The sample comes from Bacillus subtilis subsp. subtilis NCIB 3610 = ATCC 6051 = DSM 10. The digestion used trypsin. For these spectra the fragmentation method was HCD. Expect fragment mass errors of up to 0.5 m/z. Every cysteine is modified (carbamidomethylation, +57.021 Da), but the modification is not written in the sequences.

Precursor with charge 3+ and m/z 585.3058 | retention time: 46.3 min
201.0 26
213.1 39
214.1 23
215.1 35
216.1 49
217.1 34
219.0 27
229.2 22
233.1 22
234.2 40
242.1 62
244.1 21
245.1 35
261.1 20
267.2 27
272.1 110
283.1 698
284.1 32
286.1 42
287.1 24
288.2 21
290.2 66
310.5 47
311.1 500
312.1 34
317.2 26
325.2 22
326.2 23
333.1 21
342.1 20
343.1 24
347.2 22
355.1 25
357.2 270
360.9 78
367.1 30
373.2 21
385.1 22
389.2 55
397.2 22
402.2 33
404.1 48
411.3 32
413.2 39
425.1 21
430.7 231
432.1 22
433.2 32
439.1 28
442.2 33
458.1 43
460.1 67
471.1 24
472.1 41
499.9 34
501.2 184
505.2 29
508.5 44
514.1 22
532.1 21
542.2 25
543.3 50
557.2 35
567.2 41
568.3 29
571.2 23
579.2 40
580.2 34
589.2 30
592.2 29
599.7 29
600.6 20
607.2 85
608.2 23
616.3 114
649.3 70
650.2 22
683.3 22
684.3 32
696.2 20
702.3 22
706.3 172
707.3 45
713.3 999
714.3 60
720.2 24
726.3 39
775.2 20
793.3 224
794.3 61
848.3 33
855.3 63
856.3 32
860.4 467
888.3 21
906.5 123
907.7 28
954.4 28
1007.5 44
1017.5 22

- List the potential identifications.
  SSDVAFLQLSGGSTGLSK - firm, 99%

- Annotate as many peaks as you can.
  216.1  y2-H2O
234.2  y2
272.1  b3-H2O
347.2  y3
389.2  b4
404.1  y4
442.2  b5-H2O
460.1  b5
505.2  y5
592.2  y6
607.2  b6
608.2  b6 isotope
616.3  b13-H2O^2
649.3  y7
650.2  y7 isotope
706.3  y8
707.3  y8 isotope
720.2  b7
775.2  y9-H2O
793.3  y9
794.3  y9 isotope
848.3  b8
906.5  y10
907.7  y10 isotope

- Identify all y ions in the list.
  y2, y3, y4, y5, y6, y7, y8, y9 and y10.

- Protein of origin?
  2,3-dihydroxybenzoate-AMP ligase (dhbE, P40871), residues 181 to 198.

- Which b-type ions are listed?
  b4, b5, b6, b7 and b8.